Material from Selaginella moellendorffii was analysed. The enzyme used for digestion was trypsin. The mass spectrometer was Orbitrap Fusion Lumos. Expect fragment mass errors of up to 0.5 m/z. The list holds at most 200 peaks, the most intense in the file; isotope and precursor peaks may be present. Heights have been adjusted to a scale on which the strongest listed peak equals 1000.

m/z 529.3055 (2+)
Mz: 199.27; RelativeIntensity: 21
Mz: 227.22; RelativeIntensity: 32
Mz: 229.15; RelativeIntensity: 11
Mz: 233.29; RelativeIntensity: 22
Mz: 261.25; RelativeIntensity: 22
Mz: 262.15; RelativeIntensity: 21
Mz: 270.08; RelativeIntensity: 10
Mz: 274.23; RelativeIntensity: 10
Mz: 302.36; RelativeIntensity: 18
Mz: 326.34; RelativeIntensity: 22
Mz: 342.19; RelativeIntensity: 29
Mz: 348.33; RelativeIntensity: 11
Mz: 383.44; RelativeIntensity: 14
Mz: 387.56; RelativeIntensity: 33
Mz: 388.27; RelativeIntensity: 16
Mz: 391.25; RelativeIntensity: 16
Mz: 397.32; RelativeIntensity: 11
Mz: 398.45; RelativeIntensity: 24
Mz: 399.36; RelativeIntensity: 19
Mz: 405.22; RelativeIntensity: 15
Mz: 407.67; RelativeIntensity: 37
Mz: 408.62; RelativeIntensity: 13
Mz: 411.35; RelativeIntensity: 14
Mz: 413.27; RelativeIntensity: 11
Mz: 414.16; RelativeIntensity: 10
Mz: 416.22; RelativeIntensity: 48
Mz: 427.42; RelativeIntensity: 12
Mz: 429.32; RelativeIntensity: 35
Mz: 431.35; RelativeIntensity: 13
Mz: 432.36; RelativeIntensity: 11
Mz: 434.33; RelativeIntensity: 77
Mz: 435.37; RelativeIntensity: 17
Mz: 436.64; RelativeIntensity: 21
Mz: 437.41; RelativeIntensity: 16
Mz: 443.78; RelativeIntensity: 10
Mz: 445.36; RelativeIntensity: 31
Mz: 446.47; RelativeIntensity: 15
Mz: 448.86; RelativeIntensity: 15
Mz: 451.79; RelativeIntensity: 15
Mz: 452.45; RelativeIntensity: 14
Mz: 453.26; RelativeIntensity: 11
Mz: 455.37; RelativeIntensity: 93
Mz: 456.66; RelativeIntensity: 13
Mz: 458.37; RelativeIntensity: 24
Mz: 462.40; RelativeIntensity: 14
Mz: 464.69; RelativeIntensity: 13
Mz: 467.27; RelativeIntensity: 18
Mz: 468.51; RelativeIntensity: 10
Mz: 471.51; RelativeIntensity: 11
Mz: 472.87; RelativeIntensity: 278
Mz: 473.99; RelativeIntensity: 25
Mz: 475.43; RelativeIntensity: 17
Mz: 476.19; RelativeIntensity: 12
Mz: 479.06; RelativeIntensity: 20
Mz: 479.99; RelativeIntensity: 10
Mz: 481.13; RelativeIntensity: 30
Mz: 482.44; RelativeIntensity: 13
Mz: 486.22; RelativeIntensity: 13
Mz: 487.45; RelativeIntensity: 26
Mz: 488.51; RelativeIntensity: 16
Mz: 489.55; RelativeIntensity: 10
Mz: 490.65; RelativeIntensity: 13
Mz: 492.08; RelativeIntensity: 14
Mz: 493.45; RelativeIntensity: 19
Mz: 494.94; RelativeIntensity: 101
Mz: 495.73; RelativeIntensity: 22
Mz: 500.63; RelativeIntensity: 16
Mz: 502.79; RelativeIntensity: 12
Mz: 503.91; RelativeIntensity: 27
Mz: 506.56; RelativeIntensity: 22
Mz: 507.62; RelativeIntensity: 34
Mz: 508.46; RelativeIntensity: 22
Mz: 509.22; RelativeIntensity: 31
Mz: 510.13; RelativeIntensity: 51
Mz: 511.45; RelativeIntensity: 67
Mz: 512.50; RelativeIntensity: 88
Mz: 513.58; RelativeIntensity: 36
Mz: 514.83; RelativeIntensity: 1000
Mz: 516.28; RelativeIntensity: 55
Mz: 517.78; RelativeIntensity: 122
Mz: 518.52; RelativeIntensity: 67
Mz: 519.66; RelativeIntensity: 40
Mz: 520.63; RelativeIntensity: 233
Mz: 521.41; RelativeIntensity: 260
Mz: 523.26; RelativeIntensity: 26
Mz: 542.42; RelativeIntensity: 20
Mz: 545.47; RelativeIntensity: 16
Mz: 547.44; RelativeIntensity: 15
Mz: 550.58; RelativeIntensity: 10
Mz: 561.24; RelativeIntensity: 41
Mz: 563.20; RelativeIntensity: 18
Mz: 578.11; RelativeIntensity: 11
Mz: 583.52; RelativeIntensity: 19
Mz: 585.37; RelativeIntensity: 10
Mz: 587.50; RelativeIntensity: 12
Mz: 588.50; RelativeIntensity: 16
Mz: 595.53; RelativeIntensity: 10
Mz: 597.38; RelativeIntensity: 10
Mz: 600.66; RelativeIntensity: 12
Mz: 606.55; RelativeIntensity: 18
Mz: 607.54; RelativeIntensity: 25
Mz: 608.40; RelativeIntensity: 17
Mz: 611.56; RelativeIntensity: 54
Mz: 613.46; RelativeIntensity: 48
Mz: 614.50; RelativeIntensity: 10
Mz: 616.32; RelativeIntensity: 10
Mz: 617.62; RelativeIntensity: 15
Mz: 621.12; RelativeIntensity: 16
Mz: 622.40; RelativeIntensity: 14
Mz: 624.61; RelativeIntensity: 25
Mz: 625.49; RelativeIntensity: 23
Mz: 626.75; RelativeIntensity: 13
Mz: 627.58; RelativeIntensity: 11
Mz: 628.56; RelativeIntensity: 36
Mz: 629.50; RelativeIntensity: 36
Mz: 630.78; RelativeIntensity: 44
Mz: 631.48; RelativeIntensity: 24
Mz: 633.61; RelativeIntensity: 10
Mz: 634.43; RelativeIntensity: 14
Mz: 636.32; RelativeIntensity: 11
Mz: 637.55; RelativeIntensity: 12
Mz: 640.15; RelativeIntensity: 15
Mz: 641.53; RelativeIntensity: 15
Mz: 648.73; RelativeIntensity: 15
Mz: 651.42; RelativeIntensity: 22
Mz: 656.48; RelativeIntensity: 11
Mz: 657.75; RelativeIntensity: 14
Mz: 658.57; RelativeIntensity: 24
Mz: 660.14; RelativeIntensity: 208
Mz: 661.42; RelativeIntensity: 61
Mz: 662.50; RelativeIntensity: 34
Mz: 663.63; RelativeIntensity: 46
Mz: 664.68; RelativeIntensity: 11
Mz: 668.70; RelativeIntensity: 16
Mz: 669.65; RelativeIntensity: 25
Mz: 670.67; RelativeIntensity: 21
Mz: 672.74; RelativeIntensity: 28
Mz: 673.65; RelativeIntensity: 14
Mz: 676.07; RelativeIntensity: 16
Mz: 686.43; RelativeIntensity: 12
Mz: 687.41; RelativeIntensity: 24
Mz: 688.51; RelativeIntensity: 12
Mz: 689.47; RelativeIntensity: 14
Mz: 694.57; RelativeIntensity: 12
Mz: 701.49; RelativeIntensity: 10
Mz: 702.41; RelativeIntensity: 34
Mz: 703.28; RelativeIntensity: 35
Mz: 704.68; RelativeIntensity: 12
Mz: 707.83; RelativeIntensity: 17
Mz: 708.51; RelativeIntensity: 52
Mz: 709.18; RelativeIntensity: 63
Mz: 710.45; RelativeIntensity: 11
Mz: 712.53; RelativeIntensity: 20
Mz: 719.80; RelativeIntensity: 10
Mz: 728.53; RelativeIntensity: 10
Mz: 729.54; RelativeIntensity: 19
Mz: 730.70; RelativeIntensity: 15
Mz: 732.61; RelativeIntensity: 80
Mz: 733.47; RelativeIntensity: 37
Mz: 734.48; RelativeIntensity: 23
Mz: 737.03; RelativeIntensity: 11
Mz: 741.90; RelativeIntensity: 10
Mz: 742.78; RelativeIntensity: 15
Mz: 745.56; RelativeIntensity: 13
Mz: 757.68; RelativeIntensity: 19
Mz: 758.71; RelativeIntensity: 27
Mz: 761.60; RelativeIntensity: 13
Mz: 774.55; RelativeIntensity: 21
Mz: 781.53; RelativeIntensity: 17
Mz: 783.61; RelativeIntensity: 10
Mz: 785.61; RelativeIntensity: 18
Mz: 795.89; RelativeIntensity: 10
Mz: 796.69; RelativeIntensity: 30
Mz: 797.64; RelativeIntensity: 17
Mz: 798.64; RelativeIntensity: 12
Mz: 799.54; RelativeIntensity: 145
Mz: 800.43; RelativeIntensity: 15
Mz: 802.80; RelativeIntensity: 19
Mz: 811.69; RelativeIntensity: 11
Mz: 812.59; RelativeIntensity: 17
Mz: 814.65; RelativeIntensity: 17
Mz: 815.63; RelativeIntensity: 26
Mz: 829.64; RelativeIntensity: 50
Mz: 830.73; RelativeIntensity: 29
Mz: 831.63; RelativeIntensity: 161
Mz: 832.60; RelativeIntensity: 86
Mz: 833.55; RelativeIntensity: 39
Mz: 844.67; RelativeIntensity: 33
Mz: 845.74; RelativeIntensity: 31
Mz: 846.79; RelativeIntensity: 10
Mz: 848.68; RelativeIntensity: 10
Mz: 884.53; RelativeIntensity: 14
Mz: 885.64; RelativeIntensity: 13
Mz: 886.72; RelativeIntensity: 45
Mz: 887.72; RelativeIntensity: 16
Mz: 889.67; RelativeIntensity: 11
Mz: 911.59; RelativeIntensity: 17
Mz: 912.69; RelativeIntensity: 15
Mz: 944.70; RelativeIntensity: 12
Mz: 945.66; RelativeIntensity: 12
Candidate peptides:
#1 LLVANIGDSR: 0.95
Matched intensity: 17%
Bond coverage: 6 of 9
Precursor neutral mass: 1056.596 Da
Stretches of unproven order: G7-R10
Annotation: 434.33: y4 | 661.42: y6 | 831.63: y8 | 472.87: y9^2 | 227.22: b2 | 326.34: b3 | 511.45: b5 | 624.61: b6 | 607.54: b6-NH3 | 199.27: a2 | 520.63: precursor-H2O^2 | 435.37: y4 iso1 | 662.50: y6 iso1 | 832.60: y8 iso1